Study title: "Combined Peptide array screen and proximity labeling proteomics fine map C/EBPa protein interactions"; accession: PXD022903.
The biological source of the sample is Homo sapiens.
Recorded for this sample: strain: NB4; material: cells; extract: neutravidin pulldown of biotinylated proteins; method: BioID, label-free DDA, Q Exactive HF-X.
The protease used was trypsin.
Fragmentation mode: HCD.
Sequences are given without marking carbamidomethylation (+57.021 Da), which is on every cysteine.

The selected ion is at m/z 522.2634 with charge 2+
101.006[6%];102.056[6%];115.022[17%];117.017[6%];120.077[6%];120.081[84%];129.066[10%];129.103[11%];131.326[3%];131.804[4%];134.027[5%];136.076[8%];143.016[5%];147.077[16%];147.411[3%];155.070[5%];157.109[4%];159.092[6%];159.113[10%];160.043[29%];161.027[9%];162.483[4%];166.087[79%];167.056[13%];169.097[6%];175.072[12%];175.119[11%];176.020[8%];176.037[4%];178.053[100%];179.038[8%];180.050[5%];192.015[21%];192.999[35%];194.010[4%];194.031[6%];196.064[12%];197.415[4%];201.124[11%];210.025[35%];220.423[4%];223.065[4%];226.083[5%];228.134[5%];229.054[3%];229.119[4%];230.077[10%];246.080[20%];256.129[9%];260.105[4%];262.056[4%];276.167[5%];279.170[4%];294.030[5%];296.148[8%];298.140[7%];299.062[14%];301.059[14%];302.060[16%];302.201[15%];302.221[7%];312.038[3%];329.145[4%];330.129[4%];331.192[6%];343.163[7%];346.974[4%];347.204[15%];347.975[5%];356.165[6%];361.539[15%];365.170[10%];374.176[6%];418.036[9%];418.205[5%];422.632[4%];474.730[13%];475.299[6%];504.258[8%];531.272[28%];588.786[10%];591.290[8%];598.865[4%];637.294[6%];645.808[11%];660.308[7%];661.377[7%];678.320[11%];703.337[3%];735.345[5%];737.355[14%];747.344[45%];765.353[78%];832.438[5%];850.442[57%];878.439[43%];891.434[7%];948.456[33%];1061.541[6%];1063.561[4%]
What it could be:
- RPSYSSSLF, confident, 99%
PTMs: none
Chemical formula: C47H70N12O15
Monoisotopic mass: 1042.5084 Da
Error: +3.7 ppm
Share of listed intensity explained: 35%
Bond coverage: 6 of 8
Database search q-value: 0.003
From protein: AT-rich interactive domain-containing protein 3B (ARID3B, Q8IVW6)
Protein positions: 328-336
Protein's organism: Homo sapiens
Precursor neutral mass: 1042.512 Da
Termini: one end was not made by the enzyme
Stretches of unproven order: R1-S3
Marked peaks:
m/z 120.081: immonium F
m/z 136.076: immonium Y
m/z 166.087: y1
m/z 279.170: y2
m/z 296.148: b5^2
m/z 374.176: b7-18^2
m/z 504.258: b4
m/z 591.290: b5
m/z 660.308: b6-18
m/z 678.320: b6
m/z 703.337: y6
m/z 737.355: a7
m/z 747.344: b7-18
m/z 765.353: b7
m/z 850.442: a8
m/z 878.439: b8